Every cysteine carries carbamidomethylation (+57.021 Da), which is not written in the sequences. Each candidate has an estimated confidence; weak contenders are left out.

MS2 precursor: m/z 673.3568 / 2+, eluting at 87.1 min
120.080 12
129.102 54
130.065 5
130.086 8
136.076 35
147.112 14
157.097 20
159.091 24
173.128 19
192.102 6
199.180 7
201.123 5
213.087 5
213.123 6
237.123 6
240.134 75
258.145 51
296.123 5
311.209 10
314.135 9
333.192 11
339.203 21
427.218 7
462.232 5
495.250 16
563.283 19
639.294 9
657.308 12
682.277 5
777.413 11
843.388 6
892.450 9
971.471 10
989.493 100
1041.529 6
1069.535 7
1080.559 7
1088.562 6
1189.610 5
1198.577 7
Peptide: GVTVPDTITEWK (99%)
Elemental formula: C61H96N14O20; Mass error: +4.8 ppm; Intensity explained: 77%; Bonds covered: 8 of 11; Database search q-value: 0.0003; Measured neutral mass: 1344.699 Da; Order not fixed by the main ion series: G1-V2, P5-D6, T7-I8
What each peak is:
* 129.10 = a2
* 130.09 = y1-17
* 147.11 = y1
* 157.10 = b2
* 159.09 = immonium W
* 173.13 = int. VT-28
* 201.12 = int. VT
* 213.09 = int. PD
* 240.13 = b3-18
* 258.15 = b3
* 296.12 = int. PDT-18
* 314.14 = int. PDT
* 333.19 = y2
* 339.20 = b4-18
* 427.22 = int. PDTI
* 462.23 = y3
* 495.25 = y8^2
* 563.28 = y4
* 657.31 = int. PDTITE
* 777.41 = y6
* 989.49 = y8
* 1088.56 = y9
* 1189.61 = y10

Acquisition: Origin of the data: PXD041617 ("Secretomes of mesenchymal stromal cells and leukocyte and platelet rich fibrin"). This sample is of Homo sapiens origin. Experimental condition: material: L-PRF conditioned medium; extract: conditioned medium, 3 kDa ultrafiltration. The protein sample was treated with trypsin for digestion. Tandem mass spectra were obtained on LTQ Orbitrap Elite by means of HCD fragmentation.